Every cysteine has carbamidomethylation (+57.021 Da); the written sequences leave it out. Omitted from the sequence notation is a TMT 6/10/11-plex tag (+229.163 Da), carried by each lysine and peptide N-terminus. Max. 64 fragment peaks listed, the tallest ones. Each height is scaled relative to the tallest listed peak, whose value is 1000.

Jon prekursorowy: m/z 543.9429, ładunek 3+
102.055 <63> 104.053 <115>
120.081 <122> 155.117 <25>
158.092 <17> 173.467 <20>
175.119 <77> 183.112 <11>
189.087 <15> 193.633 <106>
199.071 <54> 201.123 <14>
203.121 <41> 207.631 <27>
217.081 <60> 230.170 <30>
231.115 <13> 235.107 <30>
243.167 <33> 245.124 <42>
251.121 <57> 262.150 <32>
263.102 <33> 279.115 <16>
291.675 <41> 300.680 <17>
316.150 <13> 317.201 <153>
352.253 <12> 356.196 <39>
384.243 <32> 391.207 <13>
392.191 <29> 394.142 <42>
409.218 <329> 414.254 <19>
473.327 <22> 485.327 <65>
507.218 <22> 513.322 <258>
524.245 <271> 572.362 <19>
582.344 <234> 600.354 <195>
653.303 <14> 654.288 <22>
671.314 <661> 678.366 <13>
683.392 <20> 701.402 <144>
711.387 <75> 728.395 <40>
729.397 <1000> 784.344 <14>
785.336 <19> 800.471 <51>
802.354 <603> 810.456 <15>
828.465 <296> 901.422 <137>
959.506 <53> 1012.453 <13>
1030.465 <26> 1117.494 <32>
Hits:
1. SPVSEVMFDFSR [0.99]
Formula: C70[13C]4H113N16[15N]O22S
Monoisotopic mass: 1628.8071 Da
Matched intensity: 92%
Protein match: Cystathionine beta-synthase (CTHT_0022050, G0S402)
Protein positions: 437-448
Organism: Chaetomium thermophilum
Observed mass: 1628.807 Da
Order not fixed by the main ion series: none
Fragment assignments: imm(E) (102.055), imm(M) (104.053), imm(F) (120.081), y1-NH3 (158.092), y1 (175.119), int SE-CO (189.087), int SE-H2O (199.071), int VM-CO (203.121), int SE (217.081), cleaved tag (230.170), int VM (231.115), int FS (235.107), y2-NH3 (245.124), int MF-CO (251.121), y2 (262.150), int FD (263.102), int MF (279.115), int VSE (316.150), b1 (317.201), y3-H2O (391.207), y3-NH3 (392.191), int MFD (394.142), y3 (409.218), b2 (414.254), a3 (485.327), y4-NH3 (507.218), b3 (513.322), y4 (524.245), a4 (572.362), b4-H2O (582.344), b4 (600.354), y5-H2O (653.303), y5-NH3 (654.288), y5 (671.314), a5 (701.402), b5-H2O (711.387), b5 (729.397), y6-H2O (784.344), a6 (800.471), y6 (802.354), b6-H2O (810.456), b6 (828.465), y7 (901.422), b7 (959.506), y8-H2O (1012.453), y8 (1030.465), y9 (1117.494)

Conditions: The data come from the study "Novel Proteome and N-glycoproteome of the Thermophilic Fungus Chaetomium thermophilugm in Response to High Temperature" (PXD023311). Species sampled: Thermochaetoides thermophila. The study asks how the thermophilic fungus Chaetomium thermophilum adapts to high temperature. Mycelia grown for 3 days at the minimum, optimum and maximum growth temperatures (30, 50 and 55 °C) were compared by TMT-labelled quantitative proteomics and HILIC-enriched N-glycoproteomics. Conditions of this sample: strain: CGMCC 3.17990; material: mycelium; medium: CCM medium; time: 3 days growth; temperature: 30, 50 and 55 °C mixed in one TMT set; fraction: 6. Protease for the digest: trypsin. The measurements used Q Exactive Plus as the mass spectrometer and HCD for fragmentation.